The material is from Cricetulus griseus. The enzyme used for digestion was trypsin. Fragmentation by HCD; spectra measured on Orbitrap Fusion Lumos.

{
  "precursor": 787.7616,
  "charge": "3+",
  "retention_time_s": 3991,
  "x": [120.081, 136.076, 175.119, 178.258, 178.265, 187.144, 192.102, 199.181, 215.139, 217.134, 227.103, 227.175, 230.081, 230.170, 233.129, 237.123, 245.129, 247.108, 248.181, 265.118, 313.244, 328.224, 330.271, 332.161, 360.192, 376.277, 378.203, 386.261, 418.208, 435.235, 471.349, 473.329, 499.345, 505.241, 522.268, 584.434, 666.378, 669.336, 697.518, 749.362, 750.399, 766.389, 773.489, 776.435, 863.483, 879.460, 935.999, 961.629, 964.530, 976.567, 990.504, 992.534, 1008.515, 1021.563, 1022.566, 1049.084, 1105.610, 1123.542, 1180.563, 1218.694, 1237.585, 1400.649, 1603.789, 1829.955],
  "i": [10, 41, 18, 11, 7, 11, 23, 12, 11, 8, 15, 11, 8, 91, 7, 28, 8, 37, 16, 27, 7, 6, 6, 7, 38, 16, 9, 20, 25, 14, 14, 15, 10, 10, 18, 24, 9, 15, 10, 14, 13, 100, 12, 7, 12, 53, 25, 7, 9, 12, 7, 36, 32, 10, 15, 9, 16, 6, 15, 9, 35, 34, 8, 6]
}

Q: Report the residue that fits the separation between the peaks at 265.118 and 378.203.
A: Observed 113.085, residue mass 113.084, matched to leucine or isoleucine (L/I).

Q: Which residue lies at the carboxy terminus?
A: That is arginine (R).

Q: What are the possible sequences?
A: YTILIK[TMT6plex]YGGDEIPFSPYR
Probability correct: 0.99
Also possible: none close

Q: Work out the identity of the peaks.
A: 175.119 = y1 +R | 435.235 = y3 +PY | 522.268 = y4 +S | 669.336 = y5 +F | 766.389 = y6 +P | 1008.515 = y8 +EI | 1123.542 = y9 +D | 1180.563 = y10 +G | 1237.585 = y11 +G | 1400.649 = y12 +Y | 935.999 = y14^2+ +IK[TMT6plex] | 992.534 = y15^2+ +L | 1049.084 = y16^2+ +I | 265.118 = b2 +YT | 378.203 = b3 +I | 961.629 = b6 +LIK[TMT6plex] | 418.208 = y3-NH3 | 505.241 = y4-NH3 | 749.362 = y6-NH3 | 990.504 = y8-H2O | 247.108 = b2-H2O | 360.192 = b3-H2O | 237.123 = a2 | 187.144 = int TI-CO | 199.181 = int IL-CO | 215.139 = int TI | 217.134 = int PF-CO | 227.175 = int IL | 245.129 = int PF | 328.224 = int TIL | 332.161 = int PFS | 471.349 = int IK[TMT6plex] | 584.434 = int LIK[TMT6plex] | 697.518 = int ILIK[TMT6plex] | 120.081 = immonium F | 136.076 = immonium Y | 230.170 = tag ion

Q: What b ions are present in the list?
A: b2, b3 and b6.

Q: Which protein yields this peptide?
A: Filamin, alpha (Flna, A0A8C2LZW1), residues 1616 to 1633; it is shared, with other genes numbering 2.